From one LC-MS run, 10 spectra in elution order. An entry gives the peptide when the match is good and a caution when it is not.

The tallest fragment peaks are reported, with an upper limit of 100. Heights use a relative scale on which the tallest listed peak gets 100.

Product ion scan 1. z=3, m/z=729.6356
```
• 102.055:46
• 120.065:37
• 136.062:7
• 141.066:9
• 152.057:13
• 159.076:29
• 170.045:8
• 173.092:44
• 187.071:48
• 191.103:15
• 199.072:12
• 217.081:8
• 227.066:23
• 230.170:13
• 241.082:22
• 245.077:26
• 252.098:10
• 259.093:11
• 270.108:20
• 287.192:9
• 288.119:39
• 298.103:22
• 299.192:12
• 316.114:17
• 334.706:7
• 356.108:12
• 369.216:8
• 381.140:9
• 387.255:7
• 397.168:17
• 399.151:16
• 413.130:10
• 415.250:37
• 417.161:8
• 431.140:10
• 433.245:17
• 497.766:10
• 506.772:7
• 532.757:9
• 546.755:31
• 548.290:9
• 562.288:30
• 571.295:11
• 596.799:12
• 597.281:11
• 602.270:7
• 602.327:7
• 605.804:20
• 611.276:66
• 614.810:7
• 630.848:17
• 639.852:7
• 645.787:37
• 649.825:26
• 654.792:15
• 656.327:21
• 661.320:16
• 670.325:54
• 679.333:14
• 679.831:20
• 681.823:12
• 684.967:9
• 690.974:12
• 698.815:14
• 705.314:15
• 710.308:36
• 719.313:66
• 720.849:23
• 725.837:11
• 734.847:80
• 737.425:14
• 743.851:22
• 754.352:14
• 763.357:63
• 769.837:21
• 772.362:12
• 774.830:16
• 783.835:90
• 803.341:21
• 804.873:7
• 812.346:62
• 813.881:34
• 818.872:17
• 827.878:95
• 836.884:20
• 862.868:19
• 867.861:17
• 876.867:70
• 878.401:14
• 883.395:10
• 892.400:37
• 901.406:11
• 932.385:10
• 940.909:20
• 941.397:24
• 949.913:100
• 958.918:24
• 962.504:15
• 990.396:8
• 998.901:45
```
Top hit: [TMT6plex]-GQPRS[Phospho]QEESEEGEEDAT
Conf.: confident, 99%
Chemical formula: C80[13C]4H133N23[15N]O42P
Cleavages seen: 13 of 16
Protein's organism: Homo sapiens
Cleavage: one end was not made by the enzyme
Ion assignments: 120.065 -> y1, 191.103 -> y2, 287.192 -> b1, 415.250 -> b2, 334.706 -> b4++, 546.755 -> b7++, 611.276 -> b8++, 654.792 -> b9++, 719.313 -> b10++, 783.835 -> b11++, 812.346 -> b12++, 876.867 -> b13++, 941.397 -> b14++, 998.901 -> b15++, 102.055 -> y1-H2O, 173.092 -> y2-H2O, 288.119 -> y3-H2O, 417.161 -> y4-H2O, 737.425 -> b5-H3PO4, 369.216 -> b5-H3PO4++, 433.245 -> b6-H3PO4++, 497.766 -> b7-H3PO4++, 562.288 -> b8-H3PO4++, 602.270 -> b8-H2O++, 605.804 -> b9-H3PO4++, 645.787 -> b9-H2O++, 670.325 -> b10-H3PO4++, 710.308 -> b10-H2O++, 734.847 -> b11-H3PO4++, 774.830 -> b11-H2O++, 763.357 -> b12-H3PO4++, 803.341 -> b12-H2O++, 827.878 -> b13-H3PO4++, 867.861 -> b13-H2O++, 892.400 -> b14-H3PO4++, 932.385 -> b14-H2O++, 949.913 -> b15-H3PO4++, 990.396 -> b15-NH3++, 387.255 -> a2, 159.076 -> EG-CO internal, 187.071 -> EG internal, 199.072 -> ES-H2O internal, 217.081 -> ES internal, 227.066 -> ED-H2O internal, 241.082 -> EE-H2O internal, 245.077 -> ED internal, 259.093 -> EE internal, 298.103 -> EEG-H2O internal, 316.114 -> EEG internal, 431.140 -> GEED internal, 230.170 -> whole tag

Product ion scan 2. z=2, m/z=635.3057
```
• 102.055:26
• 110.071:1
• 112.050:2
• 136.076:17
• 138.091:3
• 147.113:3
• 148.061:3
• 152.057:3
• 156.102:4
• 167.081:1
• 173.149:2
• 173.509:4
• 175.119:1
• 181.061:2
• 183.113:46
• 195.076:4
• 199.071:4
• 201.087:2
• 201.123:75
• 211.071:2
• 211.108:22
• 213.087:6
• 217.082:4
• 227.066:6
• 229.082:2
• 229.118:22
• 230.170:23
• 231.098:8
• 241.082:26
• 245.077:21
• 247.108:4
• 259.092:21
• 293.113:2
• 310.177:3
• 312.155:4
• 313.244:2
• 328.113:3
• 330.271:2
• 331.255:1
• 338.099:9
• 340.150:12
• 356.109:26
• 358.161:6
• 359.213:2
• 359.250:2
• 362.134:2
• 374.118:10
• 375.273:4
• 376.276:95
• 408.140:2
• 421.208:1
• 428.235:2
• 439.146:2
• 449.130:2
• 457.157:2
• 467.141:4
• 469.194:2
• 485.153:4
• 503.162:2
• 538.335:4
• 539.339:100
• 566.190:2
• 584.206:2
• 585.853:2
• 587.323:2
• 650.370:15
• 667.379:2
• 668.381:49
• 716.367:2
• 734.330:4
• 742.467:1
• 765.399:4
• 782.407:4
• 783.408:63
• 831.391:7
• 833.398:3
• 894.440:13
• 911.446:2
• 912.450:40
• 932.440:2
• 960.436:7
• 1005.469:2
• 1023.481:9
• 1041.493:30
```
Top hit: EVEEDEYK[TMT6plex]
Conf.: confident, 99%
Chemical formula: C52[13C]4H85N10[15N]O22
Cleavages seen: 6 of 7
Protein's organism: Homo sapiens
Ion assignments: 376.276 -> y1, 539.339 -> y2, 668.381 -> y3, 783.408 -> y4, 912.450 -> y5, 1041.493 -> y6, 229.118 -> b2, 358.161 -> b3, 359.250 -> y1-NH3, 650.370 -> y3-H2O, 765.399 -> y4-H2O, 894.440 -> y5-H2O, 1023.481 -> y6-H2O, 211.108 -> b2-H2O, 340.150 -> b3-H2O, 469.194 -> b4-H2O, 102.055 -> a1, 201.123 -> a2, 217.082 -> ED-CO internal, 227.066 -> ED-H2O internal, 231.098 -> EE-CO internal, 241.082 -> EE-H2O internal, 245.077 -> ED internal, 259.092 -> EE internal, 293.113 -> EY internal, 356.109 -> EED-H2O internal, 374.118 -> EED internal, 408.140 -> DEY internal, 503.162 -> EEDE internal, 136.076 -> immonium Y, 230.170 -> whole tag

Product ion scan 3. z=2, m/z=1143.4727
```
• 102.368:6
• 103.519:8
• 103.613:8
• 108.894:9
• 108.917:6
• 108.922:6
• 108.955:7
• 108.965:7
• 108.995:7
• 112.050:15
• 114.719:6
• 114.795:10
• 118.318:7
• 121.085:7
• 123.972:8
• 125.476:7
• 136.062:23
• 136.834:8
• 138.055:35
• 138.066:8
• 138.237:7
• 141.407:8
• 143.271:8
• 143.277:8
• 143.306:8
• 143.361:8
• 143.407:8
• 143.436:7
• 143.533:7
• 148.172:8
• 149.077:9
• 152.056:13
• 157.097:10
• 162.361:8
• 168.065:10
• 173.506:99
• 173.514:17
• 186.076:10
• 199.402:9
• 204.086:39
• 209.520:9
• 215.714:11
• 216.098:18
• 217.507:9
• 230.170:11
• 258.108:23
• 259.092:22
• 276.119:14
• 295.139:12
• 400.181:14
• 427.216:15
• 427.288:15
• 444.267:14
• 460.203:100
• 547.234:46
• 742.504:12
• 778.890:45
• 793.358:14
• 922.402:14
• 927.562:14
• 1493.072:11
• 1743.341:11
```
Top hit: [TMT6plex]-DVM[Oxidation]SDETNNEETESPSQE
Conf.: fairly confident, 90%
Chemical formula: C86[13C]4H141N22[15N]O44S
Cleavages seen: 6 of 17
Protein's organism: Homo sapiens
Cleavage: one end was not made by the enzyme
Ion assignments: 276.119 -> y2, 460.203 -> y4, 547.234 -> y5, 444.267 -> b2, 793.358 -> b5, 922.402 -> b6, 258.108 -> y2-H2O, 259.092 -> y2-NH3, 400.181 -> SPSQ internal, 230.170 -> whole tag

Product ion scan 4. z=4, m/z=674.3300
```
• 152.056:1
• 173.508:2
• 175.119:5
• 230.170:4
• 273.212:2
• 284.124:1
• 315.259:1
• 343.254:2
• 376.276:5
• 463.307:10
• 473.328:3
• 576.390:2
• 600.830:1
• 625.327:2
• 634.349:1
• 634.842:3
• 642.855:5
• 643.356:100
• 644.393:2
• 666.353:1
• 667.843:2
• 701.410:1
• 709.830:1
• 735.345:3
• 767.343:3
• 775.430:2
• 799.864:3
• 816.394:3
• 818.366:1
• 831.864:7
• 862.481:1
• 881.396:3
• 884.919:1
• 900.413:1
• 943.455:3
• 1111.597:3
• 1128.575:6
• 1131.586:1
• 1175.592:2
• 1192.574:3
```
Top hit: [TMT6plex]-QAQQDRDEM[Oxidation]ADEVAN[Deamidated]GNLSK[TMT6plex]
Conf.: leaning, 70%
Also possible: [TMT6plex]-QAQQDRDEM[Oxidation]ADEVANGN[Deamidated]LSK[TMT6plex] (doubtful, 15%)
Ion assignments for the first candidate: 376.276 -> y1, 463.307 -> y2, 576.390 -> y3, 862.481 -> y6, 709.830 -> b10++, 767.343 -> b11++, 831.864 -> b12++, 881.396 -> b13++, 230.170 -> whole tag

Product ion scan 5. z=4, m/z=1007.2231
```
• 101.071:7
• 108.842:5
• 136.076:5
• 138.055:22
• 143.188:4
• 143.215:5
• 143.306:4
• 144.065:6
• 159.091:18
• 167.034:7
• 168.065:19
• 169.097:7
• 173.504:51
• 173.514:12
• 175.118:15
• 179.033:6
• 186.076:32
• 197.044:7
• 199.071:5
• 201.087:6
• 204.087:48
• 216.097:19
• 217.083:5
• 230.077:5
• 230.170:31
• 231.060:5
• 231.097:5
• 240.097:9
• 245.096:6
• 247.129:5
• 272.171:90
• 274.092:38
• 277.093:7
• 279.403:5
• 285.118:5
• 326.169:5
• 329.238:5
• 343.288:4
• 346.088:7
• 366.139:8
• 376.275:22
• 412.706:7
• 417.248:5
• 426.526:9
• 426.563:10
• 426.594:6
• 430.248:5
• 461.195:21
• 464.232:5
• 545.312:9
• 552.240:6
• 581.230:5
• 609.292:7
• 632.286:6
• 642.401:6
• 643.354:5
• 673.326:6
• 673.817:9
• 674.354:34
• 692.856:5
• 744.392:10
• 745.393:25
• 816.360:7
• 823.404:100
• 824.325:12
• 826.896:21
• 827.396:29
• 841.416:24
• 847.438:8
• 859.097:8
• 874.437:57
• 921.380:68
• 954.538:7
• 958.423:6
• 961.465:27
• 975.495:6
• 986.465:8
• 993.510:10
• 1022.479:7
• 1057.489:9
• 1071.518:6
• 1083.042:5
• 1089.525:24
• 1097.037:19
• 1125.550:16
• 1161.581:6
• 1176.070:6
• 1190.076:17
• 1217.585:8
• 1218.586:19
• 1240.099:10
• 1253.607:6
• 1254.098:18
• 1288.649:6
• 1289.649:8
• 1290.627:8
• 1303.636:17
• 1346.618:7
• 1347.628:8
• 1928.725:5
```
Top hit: [TMT6plex]-VSEEAESQQQ[Deamidated]WDTSK[TMT6plex]GEQVS[Phospho]QNGLPAEQGSPR
Conf.: tentative, 60%
Also possible: [TMT6plex]-VSEEAESQQQWDTSK[TMT6plex]GEQVSQNGLPAEQGS[Phospho]PR selected as M+1 (doubtful, 20%); [TMT6plex]-VSEEAESQQ[Deamidated]QWDTSK[TMT6plex]GEQVS[Phospho]QNGLPAEQGSPR (doubtful, 5%)
Protein's organism: Homo sapiens
Ion assignments for the first candidate: 175.118 -> y1, 272.171 -> y2, 673.326 -> y6, 841.416 -> y8, 1022.479 -> y25+++, 329.238 -> b1, 545.312 -> b3, 674.354 -> b4, 745.393 -> b5, 874.437 -> b6, 961.465 -> b7, 1089.525 -> b8, 1217.585 -> b9, 1346.618 -> b10, 1097.037 -> b15++, 1190.076 -> b17++, 1254.098 -> b18++, 1303.636 -> b19++, 823.404 -> y8-H2O, 993.510 -> y10-H2O, 1071.518 -> b8-H2O, 169.097 -> PA internal, 199.071 -> SE-H2O internal, 201.087 -> EA internal, 216.097 -> SQ internal, 217.083 -> SE internal, 101.071 -> immonium Q, 159.091 -> immonium W, 230.170 -> whole tag, 1347.628 -> b10 isotope

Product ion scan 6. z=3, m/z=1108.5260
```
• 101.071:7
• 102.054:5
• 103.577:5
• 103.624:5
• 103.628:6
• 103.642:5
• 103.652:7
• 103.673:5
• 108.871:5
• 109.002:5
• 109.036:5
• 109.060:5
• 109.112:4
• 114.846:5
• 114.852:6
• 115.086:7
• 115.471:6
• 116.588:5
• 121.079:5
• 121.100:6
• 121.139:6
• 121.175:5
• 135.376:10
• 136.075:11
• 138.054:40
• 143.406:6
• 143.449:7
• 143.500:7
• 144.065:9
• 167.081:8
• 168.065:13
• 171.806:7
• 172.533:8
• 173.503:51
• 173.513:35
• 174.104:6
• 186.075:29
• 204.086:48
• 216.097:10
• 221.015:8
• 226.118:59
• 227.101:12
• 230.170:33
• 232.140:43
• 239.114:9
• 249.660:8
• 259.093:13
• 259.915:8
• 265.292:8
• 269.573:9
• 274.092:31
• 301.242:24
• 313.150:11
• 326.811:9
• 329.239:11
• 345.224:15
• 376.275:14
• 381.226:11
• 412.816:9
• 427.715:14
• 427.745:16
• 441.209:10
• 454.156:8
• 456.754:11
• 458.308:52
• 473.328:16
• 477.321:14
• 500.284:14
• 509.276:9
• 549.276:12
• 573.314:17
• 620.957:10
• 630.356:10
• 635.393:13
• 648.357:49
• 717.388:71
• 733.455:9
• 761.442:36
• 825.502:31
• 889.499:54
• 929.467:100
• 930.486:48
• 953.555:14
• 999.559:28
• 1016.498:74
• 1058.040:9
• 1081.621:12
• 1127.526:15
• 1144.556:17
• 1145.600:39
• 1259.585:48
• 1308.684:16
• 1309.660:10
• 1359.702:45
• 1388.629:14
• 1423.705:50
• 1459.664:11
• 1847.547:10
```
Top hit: [TMT6plex]-VATM[Oxidation]LQQQYDPQSQAEDQSPDSGDLLGR selected as M+1
Conf.: fairly confident, 95%
Chemical formula: C135[13C]4H221N38[15N]O53S
Cleavages seen: 17 of 27
Protein's organism: Homo sapiens
Ion assignments: 232.140 -> y2, 345.224 -> y3, 458.308 -> y4, 630.356 -> y6, 717.388 -> y7, 929.467 -> y9, 1016.498 -> y10, 1144.556 -> y11, 1259.585 -> y12, 1388.629 -> y13, 1459.664 -> y14, 329.239 -> b1, 648.357 -> b4, 761.442 -> b5, 889.499 -> b6, 1308.684 -> b9, 1423.705 -> b10, 1127.526 -> y11-NH3, 825.502 -> b6-CH4SO, 953.555 -> b7-CH4SO, 1081.621 -> b8-CH4SO, 1359.702 -> b10-CH4SO, 301.242 -> a1, 473.328 -> a3, 216.097 -> QS internal, 226.118 -> PQ internal, 313.150 -> PQS internal, 441.209 -> PQSQ internal, 101.071 -> immonium Q, 102.054 -> immonium E, 136.075 -> immonium Y, 230.170 -> whole tag

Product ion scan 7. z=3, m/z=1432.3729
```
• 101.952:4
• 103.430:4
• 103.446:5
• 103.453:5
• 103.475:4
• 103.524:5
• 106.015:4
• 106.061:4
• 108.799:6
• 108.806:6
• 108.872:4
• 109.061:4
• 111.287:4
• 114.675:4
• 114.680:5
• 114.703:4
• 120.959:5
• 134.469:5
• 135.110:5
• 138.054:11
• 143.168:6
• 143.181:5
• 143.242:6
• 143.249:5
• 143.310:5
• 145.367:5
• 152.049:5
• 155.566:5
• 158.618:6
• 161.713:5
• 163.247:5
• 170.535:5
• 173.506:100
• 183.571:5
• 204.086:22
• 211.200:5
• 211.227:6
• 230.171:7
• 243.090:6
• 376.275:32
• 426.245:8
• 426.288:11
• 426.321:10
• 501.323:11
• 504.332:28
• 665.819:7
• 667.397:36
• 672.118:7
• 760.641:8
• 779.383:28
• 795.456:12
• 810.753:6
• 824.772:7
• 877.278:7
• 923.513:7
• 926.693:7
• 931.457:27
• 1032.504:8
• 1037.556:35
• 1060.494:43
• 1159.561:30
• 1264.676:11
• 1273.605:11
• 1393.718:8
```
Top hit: [TMT6plex]-SAIGEEDEVNGNLLETDVDGQVGTTQENLNQQYQK[TMT6plex] selected as M+1
Conf.: fairly confident, 90%
Chemical formula: C174[13C]8H291N47[15N]2O70
Cleavages seen: 13 of 34
Protein's organism: Homo sapiens
Ion assignments: 376.275 -> y1, 504.332 -> y2, 667.397 -> y3, 795.456 -> y4, 923.513 -> y5, 1037.556 -> y6, 1264.676 -> y8, 1393.718 -> y9, 501.323 -> b3, 931.457 -> b7, 1060.494 -> b8, 1159.561 -> b9, 1273.605 -> b10, 1032.504 -> a8, 230.171 -> whole tag

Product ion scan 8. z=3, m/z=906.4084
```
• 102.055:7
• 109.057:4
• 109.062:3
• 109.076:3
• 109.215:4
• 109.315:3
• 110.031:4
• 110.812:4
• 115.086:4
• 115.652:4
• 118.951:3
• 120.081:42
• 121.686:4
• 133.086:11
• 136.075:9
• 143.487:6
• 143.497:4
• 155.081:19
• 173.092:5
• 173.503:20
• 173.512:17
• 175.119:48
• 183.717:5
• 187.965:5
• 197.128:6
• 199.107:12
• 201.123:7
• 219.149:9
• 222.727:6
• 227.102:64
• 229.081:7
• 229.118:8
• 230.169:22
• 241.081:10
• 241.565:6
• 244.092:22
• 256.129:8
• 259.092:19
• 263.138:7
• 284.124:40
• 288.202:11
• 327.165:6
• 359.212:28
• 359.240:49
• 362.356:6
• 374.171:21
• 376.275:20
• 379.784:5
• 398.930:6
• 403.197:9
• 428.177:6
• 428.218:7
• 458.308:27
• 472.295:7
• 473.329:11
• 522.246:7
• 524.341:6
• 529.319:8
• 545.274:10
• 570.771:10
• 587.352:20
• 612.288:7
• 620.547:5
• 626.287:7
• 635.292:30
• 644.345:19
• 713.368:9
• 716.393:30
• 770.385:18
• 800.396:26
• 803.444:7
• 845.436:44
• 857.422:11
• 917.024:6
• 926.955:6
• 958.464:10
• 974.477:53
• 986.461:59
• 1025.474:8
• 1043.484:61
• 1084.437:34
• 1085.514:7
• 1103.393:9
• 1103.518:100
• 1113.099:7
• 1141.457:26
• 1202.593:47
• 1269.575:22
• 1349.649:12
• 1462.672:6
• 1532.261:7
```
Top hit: [TMT6plex]-Q[Deamidated]LGDS[Phospho]SGEGPEFVEEEEEVALR selected as M+1
Conf.: fairly confident, 90%
Chemical formula: C109[13C]4H176N26[15N]O48P
Cleavages seen: 17 of 21
Protein's organism: Homo sapiens
Ion assignments: 175.119 -> y1, 288.202 -> y2, 359.240 -> y3, 458.308 -> y4, 587.352 -> y5, 716.393 -> y6, 845.436 -> y7, 974.477 -> y8, 1103.518 -> y9, 1202.593 -> y10, 1349.649 -> y11, 359.212 -> b1, 472.295 -> b2, 529.319 -> b3, 644.345 -> b4, 1084.437 -> b8, 1141.457 -> b9, 1085.514 -> y9-H2O, 713.368 -> b5-H3PO4, 800.396 -> b6-H3PO4, 857.422 -> b7-H3PO4, 986.461 -> b8-H3PO4, 1043.484 -> b9-H3PO4, 1269.575 -> b11-H3PO4, 155.081 -> GP internal, 199.107 -> PE-CO internal, 201.123 -> VE-CO internal, 227.102 -> PE internal, 229.118 -> VE internal, 241.081 -> EE-H2O internal, 244.092 -> GEG internal, 259.092 -> EE internal, 284.124 -> EGP internal, 374.171 -> PEF internal, 102.055 -> immonium E, 120.081 -> immonium F, 230.169 -> whole tag

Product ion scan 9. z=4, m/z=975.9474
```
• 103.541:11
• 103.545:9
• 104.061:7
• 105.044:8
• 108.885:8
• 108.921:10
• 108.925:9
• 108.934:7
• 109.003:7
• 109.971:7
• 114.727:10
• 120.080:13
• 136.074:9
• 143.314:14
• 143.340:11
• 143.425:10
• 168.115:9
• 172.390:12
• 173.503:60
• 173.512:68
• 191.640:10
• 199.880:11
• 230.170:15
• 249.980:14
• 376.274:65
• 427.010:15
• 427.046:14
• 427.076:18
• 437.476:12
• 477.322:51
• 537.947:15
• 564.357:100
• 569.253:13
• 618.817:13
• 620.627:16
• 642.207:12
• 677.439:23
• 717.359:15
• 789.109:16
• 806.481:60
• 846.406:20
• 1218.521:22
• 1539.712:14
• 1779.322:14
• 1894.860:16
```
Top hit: [TMT6plex]-EAEGTEEGGEEEDDEEM[Oxidation]DPQTIDSLIELSTK[TMT6plex] selected as M+1
Conf.: leaning, 70%
Also possible: [TMT6plex]-EAEGTEEGGEEEDDEEMDP[Oxidation]QTIDSLIELSTK[TMT6plex] selected as M+1 (doubtful, 20%)
Too few site-determining ions to place the modification firmly.
Protein's organism: Homo sapiens
Ion assignments for the first candidate: 376.274 -> y1, 477.322 -> y2, 564.357 -> y3, 677.439 -> y4, 806.481 -> y5, 717.359 -> b5, 846.406 -> b6, 1218.521 -> b10, 230.170 -> whole tag

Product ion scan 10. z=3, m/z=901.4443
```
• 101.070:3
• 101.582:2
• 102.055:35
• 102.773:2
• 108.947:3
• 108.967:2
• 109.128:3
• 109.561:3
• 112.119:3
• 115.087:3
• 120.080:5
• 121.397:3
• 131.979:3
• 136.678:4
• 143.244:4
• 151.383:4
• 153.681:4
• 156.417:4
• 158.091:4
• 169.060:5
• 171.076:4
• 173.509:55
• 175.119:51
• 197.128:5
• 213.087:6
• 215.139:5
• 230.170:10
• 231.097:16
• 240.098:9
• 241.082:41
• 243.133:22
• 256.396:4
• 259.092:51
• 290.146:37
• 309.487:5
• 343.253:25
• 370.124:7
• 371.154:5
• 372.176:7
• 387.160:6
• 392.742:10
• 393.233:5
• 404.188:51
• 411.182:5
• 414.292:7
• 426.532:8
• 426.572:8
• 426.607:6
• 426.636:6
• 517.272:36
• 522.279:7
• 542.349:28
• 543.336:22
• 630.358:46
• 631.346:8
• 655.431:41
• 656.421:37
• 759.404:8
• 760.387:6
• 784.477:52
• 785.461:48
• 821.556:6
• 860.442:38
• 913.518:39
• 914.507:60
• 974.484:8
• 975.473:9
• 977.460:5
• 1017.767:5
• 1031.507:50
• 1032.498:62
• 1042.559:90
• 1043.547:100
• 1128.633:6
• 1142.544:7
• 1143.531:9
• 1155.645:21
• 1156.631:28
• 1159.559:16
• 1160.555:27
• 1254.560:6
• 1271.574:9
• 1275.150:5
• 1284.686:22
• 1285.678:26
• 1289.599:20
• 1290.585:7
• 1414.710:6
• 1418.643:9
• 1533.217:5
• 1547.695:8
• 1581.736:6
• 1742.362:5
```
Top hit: [TMT6plex]-IAQLEEELEEEQGN[Deamidated]TELINDR
Conf.: fairly confident, 95%
Chemical formula: C110[13C]4H185N28[15N]O46
Cleavages seen: 20 of 20
Protein's organism: Homo sapiens
Ion assignments: 175.119 -> y1, 290.146 -> y2, 404.188 -> y3, 517.272 -> y4, 630.358 -> y5, 759.404 -> y6, 860.442 -> y7, 975.473 -> y8, 1032.498 -> y9, 1160.555 -> y10, 1289.599 -> y11, 1418.643 -> y12, 1547.695 -> y13, 343.253 -> b1, 414.292 -> b2, 542.349 -> b3, 655.431 -> b4, 784.477 -> b5, 913.518 -> b6, 1042.559 -> b7, 1155.645 -> b8, 1284.686 -> b9, 158.091 -> y1-NH3, 387.160 -> y3-NH3, 1142.544 -> y10-H2O, 1143.531 -> y10-NH3, 1271.574 -> y11-H2O, 213.087 -> TE-H2O internal, 215.139 -> LE-CO internal, 231.097 -> TE internal, 241.082 -> EE-H2O internal, 243.133 -> LE internal, 259.092 -> EE internal, 372.176 -> LEE internal, 101.070 -> immonium Q, 102.055 -> immonium E, 230.170 -> whole tag

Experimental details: In terms of species, the sample is from Homo sapiens. SDS lysis of frozen tumour tissue, pooling per subgroup, trypsin digestion, TMT 4-plex labelling, basic pH RP fractionation into 12 fractions, TiO2 phosphopeptide enrichment; nanoLC-MS/MS on Orbitrap Fusion/Velos, HCD, data-dependent. Recorded for this sample: material: pituitary tumour tissue; clinical group: non-functioning pituitary tumour; extract: TiO2 phosphopeptide enrichment; tmt channels: non-invasive/non-recurrent (126), invasive (127, 129), recurrent (130); fraction: bRPLC fraction 7. Proteolysis was carried out with trypsin. How were the ions fragmented? By HCD.